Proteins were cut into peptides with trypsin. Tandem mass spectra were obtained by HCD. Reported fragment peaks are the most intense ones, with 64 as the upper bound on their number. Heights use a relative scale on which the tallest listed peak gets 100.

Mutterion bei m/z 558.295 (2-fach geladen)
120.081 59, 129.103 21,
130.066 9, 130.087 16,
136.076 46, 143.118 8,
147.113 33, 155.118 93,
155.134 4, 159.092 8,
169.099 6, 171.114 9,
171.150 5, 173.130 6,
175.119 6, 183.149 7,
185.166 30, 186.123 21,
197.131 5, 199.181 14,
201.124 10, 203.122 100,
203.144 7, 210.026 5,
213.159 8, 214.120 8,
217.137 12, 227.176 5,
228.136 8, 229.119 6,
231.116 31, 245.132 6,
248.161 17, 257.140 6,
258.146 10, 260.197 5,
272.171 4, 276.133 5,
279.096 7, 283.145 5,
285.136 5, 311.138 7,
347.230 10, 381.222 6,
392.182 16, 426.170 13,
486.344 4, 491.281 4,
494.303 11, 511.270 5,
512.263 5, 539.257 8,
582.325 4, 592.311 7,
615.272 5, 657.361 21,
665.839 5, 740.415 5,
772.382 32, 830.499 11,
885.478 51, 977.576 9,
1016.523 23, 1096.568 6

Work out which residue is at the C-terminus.
Lysine [K].

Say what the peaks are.
147.113: y1
248.161: y2
347.230: y3
494.303: y4
657.361: y5
772.382: y6
885.478: y7
1016.523: y8
231.116: b2
129.103: y1-18
130.087: y1-17
203.122: a2
173.130: internal VT-28
201.124: internal VT
217.137: internal ML-28
229.119: internal LD
245.132: internal ML
283.145: internal YF-28
311.138: internal YF
392.182: internal LDY
426.170: internal DYF
120.081: immonium F
136.076: immonium Y

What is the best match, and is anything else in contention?
VMLDYFVTK
Chance of being right: 0.99

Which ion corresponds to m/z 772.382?
m/z 772.382 corresponds to y6, i.e. the last 6 residues (DYFVTK), charge 1+.

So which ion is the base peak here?
Peak m/z 203.122 -> a2: the first 2 residues (VM), charge 1+, minus CO.

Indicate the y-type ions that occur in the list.
y1, y2, y3, y4, y5, y6, y7 and y8.